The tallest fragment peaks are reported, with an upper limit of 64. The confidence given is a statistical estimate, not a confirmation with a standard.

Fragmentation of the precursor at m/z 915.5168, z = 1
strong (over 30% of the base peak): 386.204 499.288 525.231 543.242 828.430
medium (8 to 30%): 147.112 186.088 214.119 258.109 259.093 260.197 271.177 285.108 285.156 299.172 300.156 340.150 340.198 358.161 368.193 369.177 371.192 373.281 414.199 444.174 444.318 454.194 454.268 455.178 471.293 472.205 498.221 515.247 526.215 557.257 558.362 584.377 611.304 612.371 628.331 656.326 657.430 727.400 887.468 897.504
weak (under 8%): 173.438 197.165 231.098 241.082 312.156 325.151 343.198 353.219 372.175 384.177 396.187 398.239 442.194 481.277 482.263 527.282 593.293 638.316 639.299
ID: EEVNAILK
P(correct): 0.99
Not ruled out: none
Calculated mass: 914.5073 Da
Precursor mass error: +2.4 ppm
Bond coverage: 6 of 7
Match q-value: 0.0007
Residues whose order the peaks leave open: none
Peak identities: 147.11 [y1] | 186.09 [internal-NA] | 214.12 [internal-VN] | 231.10 [a2] | 259.09 [b2] | 260.20 [y2] | 285.16 [internal-VNA] | 299.17 [internal-NAI] | 358.16 [b3] | 373.28 [y3] | 398.24 [internal-VNAI] | 414.20 [internal-EVNA] | 444.32 [y4] | 454.19 [b4-H2O] | 455.18 [b4-NH3] | 472.21 [b4] | 515.25 [a5] | 525.23 [b5-H2O] | 526.22 [b5-NH3] | 543.24 [b5] | 558.36 [y5] | 628.33 [a6] | 638.32 [b6-H2O] | 639.30 [b6-NH3] | 656.33 [b6] | 657.43 [y6] | 897.50 [prec-H2O]

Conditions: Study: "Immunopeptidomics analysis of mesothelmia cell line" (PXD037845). The specimen is from Homo sapiens. Undigested sample; no protease applied. Analysis was carried out on Orbitrap Fusion.